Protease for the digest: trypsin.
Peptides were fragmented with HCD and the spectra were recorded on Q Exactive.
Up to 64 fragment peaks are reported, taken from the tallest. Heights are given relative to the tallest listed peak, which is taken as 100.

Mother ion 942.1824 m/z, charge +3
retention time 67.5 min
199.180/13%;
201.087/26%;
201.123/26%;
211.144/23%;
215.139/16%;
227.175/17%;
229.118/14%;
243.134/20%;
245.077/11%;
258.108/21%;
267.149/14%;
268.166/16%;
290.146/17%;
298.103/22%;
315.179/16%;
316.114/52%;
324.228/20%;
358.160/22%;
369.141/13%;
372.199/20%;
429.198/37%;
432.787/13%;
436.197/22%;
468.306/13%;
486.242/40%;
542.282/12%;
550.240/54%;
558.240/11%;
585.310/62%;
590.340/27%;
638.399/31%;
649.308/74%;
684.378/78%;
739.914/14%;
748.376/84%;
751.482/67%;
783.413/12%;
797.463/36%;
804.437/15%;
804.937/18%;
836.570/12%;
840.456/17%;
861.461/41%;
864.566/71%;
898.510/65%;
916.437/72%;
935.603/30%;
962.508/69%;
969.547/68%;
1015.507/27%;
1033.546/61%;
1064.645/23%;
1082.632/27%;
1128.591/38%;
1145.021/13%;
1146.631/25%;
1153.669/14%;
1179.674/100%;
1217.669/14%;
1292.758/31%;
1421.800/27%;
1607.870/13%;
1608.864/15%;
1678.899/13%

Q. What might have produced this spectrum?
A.
- ASRPLLIIAEDIEGEALATLVVNNM[Oxidation]R: 99%

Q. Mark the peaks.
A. [(199.180, "int. LL-CO"), (201.087, "int. AE"), (201.123, "int. DI-CO"), (211.144, "int. PL"), (215.139, "int. TL"), (227.175, "int. LL"), (229.118, "int. DI"), (243.134, "int. IE"), (245.077, "int. ED"), (258.108, "int. GEA"), (298.103, "int. AED-H2O"), (315.179, "b3"), (316.114, "int. AED"), (324.228, "int. PLL"), (358.160, "int. EDI"), (372.199, "y3-CH4SO"), (429.198, "int. IAED"), (432.787, "b8++"), (436.197, "y3"), (468.306, "b9++"), (486.242, "y4-CH4SO"), (550.240, "y4"), (585.310, "y5-CH4SO"), (590.340, "b11++"), (638.399, "b6"), (649.308, "y5"), (684.378, "y6-CH4SO"), (739.914, "b14++"), (748.376, "y6"), (751.482, "b7"), (797.463, "y7-CH4SO"), (804.437, "b15++"), (804.937, "b15++ M+1"), (836.570, "a8"), (861.461, "y7"), (864.566, "b8"), (898.510, "y8-CH4SO"), (935.603, "b9"), (962.508, "y8"), (969.547, "y9-CH4SO"), (1033.546, "y9"), (1064.645, "b10"), (1082.632, "y10-CH4SO"), (1146.631, "y10"), (1153.669, "y11-CH4SO"), (1179.674, "b11"), (1217.669, "y11"), (1292.758, "b12"), (1421.800, "b13"), (1607.870, "b15"), (1608.864, "b15 M+1"), (1678.899, "b16")]

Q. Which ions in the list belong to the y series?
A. y3, y4, y5, y6, y7, y8, y9, y10 and y11.

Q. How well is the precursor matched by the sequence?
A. Expected m/z 942.1794; deviation +3.2 ppm.

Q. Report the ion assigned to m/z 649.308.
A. m/z 649.308, ion y5, the last 5 residues (VNNMR), charge 1+.